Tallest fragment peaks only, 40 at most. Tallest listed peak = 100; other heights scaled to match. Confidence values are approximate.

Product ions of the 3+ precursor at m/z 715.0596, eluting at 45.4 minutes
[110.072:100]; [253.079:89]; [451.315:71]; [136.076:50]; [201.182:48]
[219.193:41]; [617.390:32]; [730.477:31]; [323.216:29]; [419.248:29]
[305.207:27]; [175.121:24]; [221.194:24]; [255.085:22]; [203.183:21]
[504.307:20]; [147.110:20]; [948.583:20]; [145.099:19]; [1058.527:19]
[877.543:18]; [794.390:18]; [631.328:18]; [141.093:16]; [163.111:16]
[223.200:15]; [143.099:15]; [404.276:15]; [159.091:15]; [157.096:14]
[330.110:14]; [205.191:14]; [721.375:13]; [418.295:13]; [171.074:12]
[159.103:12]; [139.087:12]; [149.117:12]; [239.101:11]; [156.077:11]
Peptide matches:
1) [+304.2054]-GAALIFAHSEFEDK[+304.2054] (0.99)
PTMs: an iTRAQ 8-plex tag on the N-terminus and an iTRAQ 8-plex tag on K14
Backbone bonds with an ion: 7 of 13
Order not fixed by the main ion series: G1-A3, S9-D13
Assignments: 451.315 = y1, 1058.527 = y6, 504.307 = b3, 617.390 = b4, 730.477 = b5, 877.543 = b6, 948.583 = b7, 110.072 = H immonium

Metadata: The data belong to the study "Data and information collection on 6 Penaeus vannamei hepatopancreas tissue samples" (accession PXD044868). The sample originates from Penaeus vannamei. Experimental condition: material: hepatopancreas; treatment: white spot syndrome virus infection; time: 12 h post infection. Peptides were produced with trypsin as the protease. Instrument used: Q Exactive HF.